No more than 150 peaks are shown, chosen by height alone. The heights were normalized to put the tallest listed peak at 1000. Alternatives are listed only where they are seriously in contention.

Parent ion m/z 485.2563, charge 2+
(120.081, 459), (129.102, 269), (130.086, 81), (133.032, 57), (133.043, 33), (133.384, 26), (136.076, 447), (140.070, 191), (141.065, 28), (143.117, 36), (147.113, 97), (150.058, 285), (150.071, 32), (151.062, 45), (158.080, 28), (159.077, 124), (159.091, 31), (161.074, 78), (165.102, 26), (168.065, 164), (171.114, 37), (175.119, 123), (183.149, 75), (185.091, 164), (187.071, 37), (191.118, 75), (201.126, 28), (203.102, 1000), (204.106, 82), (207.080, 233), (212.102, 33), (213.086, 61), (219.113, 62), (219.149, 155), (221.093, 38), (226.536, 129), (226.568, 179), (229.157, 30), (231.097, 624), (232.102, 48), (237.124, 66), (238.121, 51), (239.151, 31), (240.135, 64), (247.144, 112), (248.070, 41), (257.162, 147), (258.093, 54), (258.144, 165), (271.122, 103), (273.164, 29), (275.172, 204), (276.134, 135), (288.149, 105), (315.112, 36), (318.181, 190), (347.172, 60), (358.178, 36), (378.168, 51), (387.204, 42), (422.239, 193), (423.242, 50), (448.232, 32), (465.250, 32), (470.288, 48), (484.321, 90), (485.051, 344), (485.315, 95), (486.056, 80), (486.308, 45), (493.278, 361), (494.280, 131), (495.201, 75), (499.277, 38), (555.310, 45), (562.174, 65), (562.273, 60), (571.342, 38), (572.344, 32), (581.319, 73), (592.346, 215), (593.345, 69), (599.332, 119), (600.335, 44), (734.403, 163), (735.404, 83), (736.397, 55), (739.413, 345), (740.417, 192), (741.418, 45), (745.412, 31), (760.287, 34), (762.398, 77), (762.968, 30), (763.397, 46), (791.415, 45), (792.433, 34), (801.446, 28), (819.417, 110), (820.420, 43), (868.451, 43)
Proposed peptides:
1. TEFVAFQK	99%
Modified residues: none | Elemental formula: C46H68N10O13 | Calculated monoisotopic mass: 968.4967 Da | Precursor error: +1.4 ppm | Backbone bonds with an ion: 7 of 7 | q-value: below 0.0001 | Source protein: Peroxiredoxin (Ferpe_1805, H9UEB5) | Peptide ends: one end was not made by the enzyme
Peak labels:
mz,ion
203.10,a2
231.10,b2
120.08,imm F
493.28,y4
739.41,y6
129.10,y1-H2O
592.35,y5
275.17,y2
422.24,y3
740.42,y6 isotope
318.18,internal FVA
258.14,y2-NH3
257.16,y2-H2O
276.13,internal FQ
494.28,y4 isotope
247.14,y4++
147.11,y1
204.11,a2 isotope
130.09,y1-NH3
191.12,internal AF-CO
593.35,y5 isotope
219.11,internal AF
213.09,b2-H2O
347.17,internal AFQ
378.17,b3
423.24,y3 isotope
232.10,b2 isotope
741.42,y6 2nd isotope
868.45,y7
171.11,internal VA
143.12,internal VA-CO
465.25,internal FVAF

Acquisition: The sample originates from Fervidobacterium pennivorans DSM 9078. Recorded for this sample: strain: DSM 9078; genome: CP003260. Protease for the digest: trypsin. MS instrument: Orbitrap Exploris 480.